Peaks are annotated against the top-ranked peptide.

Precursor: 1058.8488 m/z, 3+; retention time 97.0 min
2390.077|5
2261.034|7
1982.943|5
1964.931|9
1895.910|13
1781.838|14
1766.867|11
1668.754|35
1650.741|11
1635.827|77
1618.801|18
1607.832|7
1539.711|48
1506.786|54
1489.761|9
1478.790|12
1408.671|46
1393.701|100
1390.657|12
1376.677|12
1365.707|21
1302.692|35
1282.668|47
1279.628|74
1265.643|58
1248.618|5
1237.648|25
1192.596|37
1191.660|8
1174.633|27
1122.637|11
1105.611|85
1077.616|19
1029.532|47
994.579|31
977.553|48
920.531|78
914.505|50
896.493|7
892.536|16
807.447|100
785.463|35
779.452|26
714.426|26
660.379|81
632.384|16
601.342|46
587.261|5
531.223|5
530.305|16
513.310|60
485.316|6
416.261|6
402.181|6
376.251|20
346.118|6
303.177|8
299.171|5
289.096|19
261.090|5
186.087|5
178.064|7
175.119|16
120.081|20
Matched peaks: 120.081 imm F, 175.119 y1+, 186.087 int. GQ, 261.090 int. EM, 289.096 int. QC(cam), 299.171 int. LGQ, 303.177 y2+, 346.118 int. GQC(cam), 376.251 b1+, 402.181 int. C(cam)QL, 416.261 y3+, 485.316 a2+, 513.310 b2+, 530.305 y4+, 531.223 int. C(cam)QLE, 601.342 y5+, 632.384 a3+, 660.379 b3+, 714.426 y6+, 779.452 a4+, 785.463 y7+, 807.447 b4+, 892.536 a5+, 896.493 y8-H2O+, 914.505 y8+, 920.531 b5+, 977.553 b6+, 1029.532 y9+, 1077.616 a7+, 1105.611 b7+, 1192.596 y10+, 1237.648 a8+, 1248.618 b8-NH3+, 1265.643 b8+, 1279.628 y11+, 1365.707 a9+, 1376.677 b9-NH3+, 1390.657 y12-H2O+, 1393.701 b9+, 1408.671 y12+, 1478.790 a10+, 1489.761 b10-NH3+, 1506.786 b10+, 1539.711 y13+, 1607.832 a11+, 1618.801 b11-NH3+, 1635.827 b11+, 1650.741 y14-H2O+, 1668.754 y14+, 1766.867 b12+, 1781.838 y15+, 1895.910 b13+, 1964.931 b14-H2O+, 1982.943 b14+, 2261.034 b16+, 2390.077 b17+
Assignment: (tmtpro)-AHFFLGQC(cam)QLEMESYDEAIANLQR
Estimated confidence: secure
Mods: a TMTpro tag on the N-terminus and carbamidomethylation on C8
Error: +0.3 ppm
Cleavages seen: 23 of 23
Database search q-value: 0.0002
Protein: E3 ubiquitin-protein ligase CHIP (Stub1, A6HD62)
Neutral mass: 3173.525 Da
Order not fixed by the main ion series: none

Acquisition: The sample was prepared from Rattus norvegicus. For digestion, trypsin was used. Note that the instrument was Q Exactive HF.